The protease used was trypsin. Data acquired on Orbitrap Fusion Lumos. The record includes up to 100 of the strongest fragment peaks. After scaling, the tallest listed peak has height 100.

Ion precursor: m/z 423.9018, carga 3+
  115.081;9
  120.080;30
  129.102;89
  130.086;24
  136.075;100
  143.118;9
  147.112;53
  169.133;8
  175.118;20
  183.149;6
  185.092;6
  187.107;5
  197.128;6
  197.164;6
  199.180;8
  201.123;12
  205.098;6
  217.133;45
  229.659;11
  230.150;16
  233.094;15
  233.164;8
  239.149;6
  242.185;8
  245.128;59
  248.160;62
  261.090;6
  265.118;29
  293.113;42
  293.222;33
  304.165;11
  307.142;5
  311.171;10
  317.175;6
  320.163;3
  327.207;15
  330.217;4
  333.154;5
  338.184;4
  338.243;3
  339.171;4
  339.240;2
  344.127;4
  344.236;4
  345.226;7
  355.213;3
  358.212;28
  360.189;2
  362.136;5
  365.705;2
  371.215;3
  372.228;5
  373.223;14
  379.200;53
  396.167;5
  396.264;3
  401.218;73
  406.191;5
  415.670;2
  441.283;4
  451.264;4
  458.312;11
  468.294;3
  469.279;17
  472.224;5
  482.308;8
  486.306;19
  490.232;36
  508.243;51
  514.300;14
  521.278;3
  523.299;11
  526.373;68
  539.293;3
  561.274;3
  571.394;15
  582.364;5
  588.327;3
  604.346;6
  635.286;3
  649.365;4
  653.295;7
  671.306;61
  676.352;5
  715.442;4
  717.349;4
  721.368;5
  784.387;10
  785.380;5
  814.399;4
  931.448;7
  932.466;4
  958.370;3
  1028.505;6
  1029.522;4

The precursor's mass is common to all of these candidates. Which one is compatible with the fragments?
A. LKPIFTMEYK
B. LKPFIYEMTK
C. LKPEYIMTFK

It's B: LKPFIYEMTK.

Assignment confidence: 99%
Peak annotations:
- 136.075: Imm-Y
- 129.102: y1-H2O
- 248.160: y2
- 671.306: y5
- 245.128: int. PF
- 379.200: y3
- 147.112: y1
- 508.243: y4
- 217.133: int. PF-CO
- 293.113: int. YE
- 490.232: y4-H2O
- 120.080: Imm-F
- 265.118: int. YE-CO
- 358.212: int. PFI
- 130.086: y1-NH3
- 486.306: b4
- 469.279: b4-NH3
- 230.150: y2-H2O
- 233.094: int. MT
- 373.223: int. KPF
- 458.312: a4
- 784.387: y6
- 242.185: b2
- 931.448: y7
- 653.295: y5-H2O
- 205.098: int. MT-CO
- 261.090: int. EM
- 1028.505: y8
- 582.364: b5-NH3
- 362.136: int. EMT
- 344.127: int. EMT-H2O
- 521.278: int. PFIY
- 468.294: b4-H2O
- 339.240: b3